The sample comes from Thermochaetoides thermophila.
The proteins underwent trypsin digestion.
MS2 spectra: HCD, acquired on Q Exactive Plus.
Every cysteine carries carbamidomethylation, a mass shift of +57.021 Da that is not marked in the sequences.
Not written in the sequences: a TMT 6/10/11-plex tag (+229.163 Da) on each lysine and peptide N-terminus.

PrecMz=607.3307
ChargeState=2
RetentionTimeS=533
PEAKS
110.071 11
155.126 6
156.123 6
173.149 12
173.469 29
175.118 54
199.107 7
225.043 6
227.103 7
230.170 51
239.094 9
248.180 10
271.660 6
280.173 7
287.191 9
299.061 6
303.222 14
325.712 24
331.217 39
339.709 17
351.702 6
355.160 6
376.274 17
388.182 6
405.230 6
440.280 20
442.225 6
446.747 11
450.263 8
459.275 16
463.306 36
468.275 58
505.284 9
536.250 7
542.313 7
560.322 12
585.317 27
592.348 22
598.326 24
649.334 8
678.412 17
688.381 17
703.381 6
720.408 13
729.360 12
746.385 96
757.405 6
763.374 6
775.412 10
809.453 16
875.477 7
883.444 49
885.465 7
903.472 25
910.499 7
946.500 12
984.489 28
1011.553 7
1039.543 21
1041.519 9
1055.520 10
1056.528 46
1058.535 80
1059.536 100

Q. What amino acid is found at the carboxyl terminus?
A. It is arginine (R).

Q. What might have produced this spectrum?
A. THPLMTER, 99%

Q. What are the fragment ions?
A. 175.12 is y1, 536.25 is y4, 649.33 is y5, 746.39 is y6, 883.44 is y7, 442.23 is y7++, 331.22 is b1, 468.28 is b2, 678.41 is b4, 339.71 is b4++, 809.45 is b5, 405.23 is b5++, 910.50 is b6, 1039.54 is b7, 388.18 is y3-NH3, 729.36 is y6-NH3, 450.26 is b2-H2O, 446.75 is b6-H2O++, 303.22 is a1, 440.28 is a2, 1011.55 is a7, 598.33 is parent-H2O++, 110.07 is H immonium, 230.17 is cleaved tag

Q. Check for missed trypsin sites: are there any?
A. No, none.

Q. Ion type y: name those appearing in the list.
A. y1, y4, y5, y6 and y7.

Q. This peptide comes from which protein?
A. tRNA (adenine(58)-N(1))-methyltransferase non-catalytic subunit TRM6 (CTHT_0020790, G0S3F1, Chaetomium thermophilum), residues 566 to 573.